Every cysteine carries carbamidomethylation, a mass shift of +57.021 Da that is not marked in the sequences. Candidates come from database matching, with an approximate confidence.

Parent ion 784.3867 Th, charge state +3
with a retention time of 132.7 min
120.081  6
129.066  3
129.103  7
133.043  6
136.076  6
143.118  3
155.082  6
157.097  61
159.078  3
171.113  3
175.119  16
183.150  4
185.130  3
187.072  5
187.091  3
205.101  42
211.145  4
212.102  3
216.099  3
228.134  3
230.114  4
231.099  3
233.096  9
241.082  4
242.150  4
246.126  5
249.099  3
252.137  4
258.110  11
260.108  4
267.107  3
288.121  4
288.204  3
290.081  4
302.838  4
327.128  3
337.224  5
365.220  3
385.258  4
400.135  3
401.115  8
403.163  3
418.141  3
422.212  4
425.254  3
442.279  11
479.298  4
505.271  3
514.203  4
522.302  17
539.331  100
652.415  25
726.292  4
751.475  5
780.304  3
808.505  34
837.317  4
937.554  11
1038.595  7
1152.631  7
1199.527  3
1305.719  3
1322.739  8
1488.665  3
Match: TMQECIEHGLNTEGVLPGPLR (prob. 99%)
Chemical formula: C99H163N29O33S2; Error: -1.1 ppm; Share of listed intensity explained: 85%; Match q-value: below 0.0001; Organism: Proteus mirabilis; Measured neutral mass: 2350.138 Da; Residues whose order the peaks leave open: T1-M2, Q3-H8, G9-L10
Assignments:
129.103	internal-GV-CO
133.043	imm(C(cam))
143.118	internal-GL-CO
155.082	internal-PG
157.097	internal-GV
159.078	internal-EG-CO
171.113	internal-GL
175.119	y1
183.150	internal-LP-CO
187.072	internal-EG
205.101	a2
211.145	internal-LP
216.099	internal-NT
228.134	internal-LN
230.114	internal-QE-CO
231.099	internal-TE
233.096	b2
249.099	internal-EH-H2O
252.137	internal-PGP
258.110	internal-QE
260.108	internal-MQ
267.107	internal-EH
288.121	internal-TEG
288.204	y2
290.081	internal-EC
365.220	internal-LPGP
385.258	y3
403.163	internal-ECI
418.141	internal-QEC
422.212	internal-HGLN
425.254	y4-NH3
442.279	y4
522.302	y5-NH3
539.331	y5
652.415	y6
751.475	y7
808.505	y8
937.554	y9
1038.595	y10
1152.631	y11
1199.527	b10
1305.719	y13-NH3
1322.739	y13

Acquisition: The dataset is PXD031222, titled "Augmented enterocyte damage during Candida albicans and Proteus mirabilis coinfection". Organisms in this study: Candida albicans and Proteus mirabilis HI4320. Conditions of this sample: strain: HI4320; medium: KBM cell culture medium; treatment: none (unconditioned medium); time: 5 h. The digesting enzyme was trypsin. The mass spectrometer was Q Exactive HF.